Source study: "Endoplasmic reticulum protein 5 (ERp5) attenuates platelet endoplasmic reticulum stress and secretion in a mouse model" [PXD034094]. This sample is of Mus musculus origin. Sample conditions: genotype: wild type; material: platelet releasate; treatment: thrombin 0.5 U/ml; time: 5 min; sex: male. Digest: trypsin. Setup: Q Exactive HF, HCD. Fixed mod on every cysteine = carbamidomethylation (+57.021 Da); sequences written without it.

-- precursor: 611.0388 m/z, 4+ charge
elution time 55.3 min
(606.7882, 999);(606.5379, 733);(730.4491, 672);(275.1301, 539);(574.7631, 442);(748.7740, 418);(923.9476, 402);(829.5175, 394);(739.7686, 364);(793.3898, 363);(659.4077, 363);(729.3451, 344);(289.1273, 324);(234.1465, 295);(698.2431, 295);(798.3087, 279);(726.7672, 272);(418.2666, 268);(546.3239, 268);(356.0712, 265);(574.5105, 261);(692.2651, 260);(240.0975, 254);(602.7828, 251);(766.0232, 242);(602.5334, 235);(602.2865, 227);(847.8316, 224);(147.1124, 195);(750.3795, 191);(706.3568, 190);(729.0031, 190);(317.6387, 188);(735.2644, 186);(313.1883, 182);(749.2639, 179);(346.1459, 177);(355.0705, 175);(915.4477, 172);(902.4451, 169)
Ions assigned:
- 147.1124: y1
- 234.1465: y2
- 240.0975: b2-NH3
- 289.1273: b5-H2O^2
- 313.1883: internal ALQ
- 317.6387: b6-H2O^2
- 346.1459: b7-H2O^2
- 418.2666: y4
- 546.3239: y5
- 606.5379: precursor-H2O^4
- 606.7882: precursor-NH3^4
- 659.4077: y6
- 692.2651: b7-NH3
- 698.2431: b13-NH3^2
- 706.3568: y13^2
- 729.0031: y21^3
- 730.4491: y7
- 748.7740: b14-NH3^2
- 793.3898: y15^2
- 798.3087: b15-NH3^2
- 829.5175: y8
- 847.8316: b16-NH3^2
- 923.9476: y18^2
First choice: QQNSHGGFSSTQDTVVALQALSK, carrying a calcium ion in place of two protons (+37.947 Da) at an undetermined site
Est. probability: 90%
Observed mass: 2440.126 Da